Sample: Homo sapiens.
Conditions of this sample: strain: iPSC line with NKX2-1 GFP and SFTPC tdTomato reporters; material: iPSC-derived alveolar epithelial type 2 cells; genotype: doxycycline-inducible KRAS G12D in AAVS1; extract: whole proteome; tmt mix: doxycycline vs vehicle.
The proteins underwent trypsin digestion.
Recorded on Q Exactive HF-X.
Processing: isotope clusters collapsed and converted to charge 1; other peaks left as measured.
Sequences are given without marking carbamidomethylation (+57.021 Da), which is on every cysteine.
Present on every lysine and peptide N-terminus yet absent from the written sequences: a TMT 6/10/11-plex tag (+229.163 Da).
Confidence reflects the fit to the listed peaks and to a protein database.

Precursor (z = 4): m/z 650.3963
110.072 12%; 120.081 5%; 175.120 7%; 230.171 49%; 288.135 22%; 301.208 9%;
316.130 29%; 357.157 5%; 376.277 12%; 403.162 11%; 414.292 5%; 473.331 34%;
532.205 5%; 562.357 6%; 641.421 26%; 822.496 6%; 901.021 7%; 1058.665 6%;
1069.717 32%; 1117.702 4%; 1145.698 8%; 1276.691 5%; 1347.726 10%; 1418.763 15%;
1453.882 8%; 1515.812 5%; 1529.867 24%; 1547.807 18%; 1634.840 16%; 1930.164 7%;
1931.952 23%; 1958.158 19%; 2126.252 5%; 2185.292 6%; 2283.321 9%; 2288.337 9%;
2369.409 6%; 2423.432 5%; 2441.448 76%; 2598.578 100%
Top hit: ALASEKSPTADAKPAPK [99%]
Formula: C105[13C]16H204N24[15N]4O33 | Monoisotopic mass: 2597.5564 Da | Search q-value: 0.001 | Source protein: Ladinin-1 (LAD1, O00515) | Taxon: Homo sapiens | Measured neutral mass: 2597.556 Da | Residues whose order the peaks leave open: A3-K6, P8-D11, A12-K13, P14-A15
Peak identities: 230.171 cleaved tag; 301.208 b1; 376.277 y1; 414.292 b2; 473.331 y2; 641.421 y4; 1058.665 b6; 1069.717 y6; 1117.702 a7; 1145.698 b7; 1453.882 y10; 1529.867 b11; 1930.164 a13; 1958.158 b13; 2126.252 b15; 2185.292 y15; 2598.578 parent